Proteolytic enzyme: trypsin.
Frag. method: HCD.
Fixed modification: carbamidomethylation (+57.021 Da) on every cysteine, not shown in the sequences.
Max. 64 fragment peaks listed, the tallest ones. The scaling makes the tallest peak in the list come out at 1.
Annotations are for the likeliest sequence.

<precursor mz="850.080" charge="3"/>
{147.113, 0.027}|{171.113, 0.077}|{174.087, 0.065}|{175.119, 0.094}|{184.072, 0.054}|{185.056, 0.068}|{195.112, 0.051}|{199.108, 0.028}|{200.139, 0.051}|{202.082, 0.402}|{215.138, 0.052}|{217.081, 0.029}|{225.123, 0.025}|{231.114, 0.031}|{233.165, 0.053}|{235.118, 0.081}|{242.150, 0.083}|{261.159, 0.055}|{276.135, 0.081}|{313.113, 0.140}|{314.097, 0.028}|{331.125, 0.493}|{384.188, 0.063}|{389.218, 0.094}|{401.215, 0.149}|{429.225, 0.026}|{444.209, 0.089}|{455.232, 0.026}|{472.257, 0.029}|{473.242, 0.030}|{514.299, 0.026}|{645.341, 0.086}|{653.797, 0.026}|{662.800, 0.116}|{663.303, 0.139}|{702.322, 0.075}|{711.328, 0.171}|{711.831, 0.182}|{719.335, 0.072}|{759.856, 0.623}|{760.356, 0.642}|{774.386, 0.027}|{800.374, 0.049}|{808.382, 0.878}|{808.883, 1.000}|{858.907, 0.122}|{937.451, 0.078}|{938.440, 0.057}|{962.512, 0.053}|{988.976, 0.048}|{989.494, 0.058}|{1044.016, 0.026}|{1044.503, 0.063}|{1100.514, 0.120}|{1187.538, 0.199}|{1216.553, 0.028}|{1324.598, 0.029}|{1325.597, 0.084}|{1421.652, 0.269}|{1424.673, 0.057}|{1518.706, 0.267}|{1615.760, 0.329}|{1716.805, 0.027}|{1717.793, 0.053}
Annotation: internal TP-CO (171.11); a(2) (174.09); y(1) (175.12); b(2)-H2O (184.07); b(2)-NH3 (185.06); internal PP (195.11); internal TP (199.11); b(2) (202.08); internal LT (215.14); internal SE (217.08); internal FL-CO (233.17); internal PH (235.12); internal IQ (242.15); internal FL (261.16); internal QF (276.14); b(3)-H2O (313.11); b(3)-NH3 (314.10); b(3) (331.13); y(3)-NH3 (384.19); internal IQF (389.22); y(3) (401.22); internal PPPH (429.23); b(4) (444.21); y(4) (514.30); y(5) (645.34); y(10)-H2O(2+) (653.80); y(10)(2+) (662.80); y(10)(2+) isotope (663.30); y(11)(2+) (711.33); y(11)(2+) isotope (711.83); b(6) (719.34); y(12)(2+) (759.86); y(12)(2+) isotope (760.36); y(6) (774.39); y(13)(2+) (808.38); y(13)(2+) isotope (808.88); y(14)(2+) (858.91); y(7) (937.45); y(16)(2+) (988.98); y(17)-H2O(2+) (1044.02); y(17)-NH3(2+) (1044.50); y(8) (1100.51); y(9) (1187.54); y(10) (1324.60); y(11) (1421.65); y(12) (1518.71); y(13) (1615.76); y(14) (1716.81); y(14) isotope (1717.79)
Sequence: NSEIQFLTPPPHSYYEMIPER
Match probability: 0.70
Also possible: NSEIQFLTPPPHSYYEMLPER [0.25]
The sequence fits with Ile and with Leu.
Observed mass: 2547.218 Da